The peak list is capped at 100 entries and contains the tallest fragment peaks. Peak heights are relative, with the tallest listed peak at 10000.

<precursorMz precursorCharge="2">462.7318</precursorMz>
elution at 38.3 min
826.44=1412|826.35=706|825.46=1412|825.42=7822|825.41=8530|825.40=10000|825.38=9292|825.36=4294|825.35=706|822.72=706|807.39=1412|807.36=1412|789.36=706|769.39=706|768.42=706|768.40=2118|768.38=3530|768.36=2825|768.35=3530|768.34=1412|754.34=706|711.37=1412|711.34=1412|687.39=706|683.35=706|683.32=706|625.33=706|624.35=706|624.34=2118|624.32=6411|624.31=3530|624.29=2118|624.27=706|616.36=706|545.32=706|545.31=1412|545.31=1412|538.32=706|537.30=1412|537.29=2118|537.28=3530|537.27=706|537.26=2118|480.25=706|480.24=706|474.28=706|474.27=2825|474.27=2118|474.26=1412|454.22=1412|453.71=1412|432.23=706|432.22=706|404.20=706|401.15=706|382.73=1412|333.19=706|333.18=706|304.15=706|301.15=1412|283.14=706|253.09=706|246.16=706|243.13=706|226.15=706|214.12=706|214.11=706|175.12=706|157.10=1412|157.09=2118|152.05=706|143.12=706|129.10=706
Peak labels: 175.12 -> y1 +R; 246.16 -> y2 +A; 333.19 -> y3 +S; 480.25 -> y4 +F; 537.27 -> y5 +G; 624.31 -> y6 +S; 711.34 -> y7 +S; 768.36 -> y8 +G; 825.38 -> y9 +G; 157.10 -> b2 +VG; 214.12 -> b3 +G; 301.15 -> b4 +S; 807.36 -> y9-H2O; 404.20 -> y9-H2O 2+; 283.14 -> b4-H2O; 453.71 -> p-H2O 2+; 454.22 -> p-NH3 2+
Sequence: VGGSSGFSAR (prob. 99%)
Modifications: none | Chemical formula: C38H61N13O14 | Calculated mass: 923.4461 Da | Protein: Uncharacterized protein (CHLRE_03g179800v5, A8IDH9) | Taxon: Chlamydomonas reinhardtii | Measured neutral mass: 923.449 Da | Order not fixed by the main ion series: none

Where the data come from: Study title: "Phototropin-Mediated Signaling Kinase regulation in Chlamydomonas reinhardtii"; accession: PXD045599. The analysed material came from Chlamydomonas reinhardtii. Protein digestion was performed with trypsin. Spectra were acquired on TripleTOF 5600.